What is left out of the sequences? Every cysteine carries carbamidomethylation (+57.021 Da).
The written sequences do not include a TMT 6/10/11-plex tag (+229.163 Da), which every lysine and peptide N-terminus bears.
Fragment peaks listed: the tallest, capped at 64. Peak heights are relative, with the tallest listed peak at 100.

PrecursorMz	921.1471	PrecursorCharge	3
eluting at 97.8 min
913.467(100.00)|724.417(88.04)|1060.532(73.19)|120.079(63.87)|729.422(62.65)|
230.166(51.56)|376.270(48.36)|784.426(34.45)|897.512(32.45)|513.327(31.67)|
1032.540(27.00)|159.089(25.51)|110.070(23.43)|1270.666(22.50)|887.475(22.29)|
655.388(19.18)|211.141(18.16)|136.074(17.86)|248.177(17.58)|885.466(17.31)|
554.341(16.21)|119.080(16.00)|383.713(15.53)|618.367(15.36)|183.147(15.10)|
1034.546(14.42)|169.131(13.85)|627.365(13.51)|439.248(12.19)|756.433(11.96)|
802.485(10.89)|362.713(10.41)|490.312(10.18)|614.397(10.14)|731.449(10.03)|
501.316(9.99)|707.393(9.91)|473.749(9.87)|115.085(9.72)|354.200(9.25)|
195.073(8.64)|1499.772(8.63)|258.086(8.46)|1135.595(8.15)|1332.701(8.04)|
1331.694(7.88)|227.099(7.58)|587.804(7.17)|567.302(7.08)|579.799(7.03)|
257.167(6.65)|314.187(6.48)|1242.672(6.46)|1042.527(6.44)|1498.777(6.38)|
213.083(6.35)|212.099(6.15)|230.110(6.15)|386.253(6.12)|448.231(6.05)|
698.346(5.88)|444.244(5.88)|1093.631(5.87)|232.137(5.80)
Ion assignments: 376.270: y1+ +K; 490.312: y2+ +N; 618.367: y3+ +Q; 731.449: y4+ +L; 802.485: y5+ +A; 698.346: y10++; 501.316: b3+ +VTA; 614.397: b4+ +L; 729.422: b5+ +D; 897.512: b7+ +PA; 1093.631: b9+ +PV; 1331.694: y10-CH4SO+; 136.074: imm(Y); 159.089: imm(W); 230.166: whole tag; 1332.701: y10-CH4SO+ M+1
Peptide call: VTALDPAPVWSPEGYM[+15.9949]ALQNK (very strong)
Modifications: oxidation on M16
Elemental formula: C120[13C]8H199N27[15N]2O36S
Theoretical neutral mass: 2760.4562 Da
Explained intensity: 28%
Cleavages seen: 11 of 20
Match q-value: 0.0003
Organism: Mus musculus
Neutral mass: 2760.419 Da

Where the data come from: Sample: Mus musculus. Experimental condition: run type: fraction series; material: striatum; mixed conditions: vehicle + L-dopa and sitagliptin + L-dopa; fraction: fraction 09. The proteins had been digested by trypsin. The instrument was Orbitrap Exploris 240, and the fragmentation method was HCD.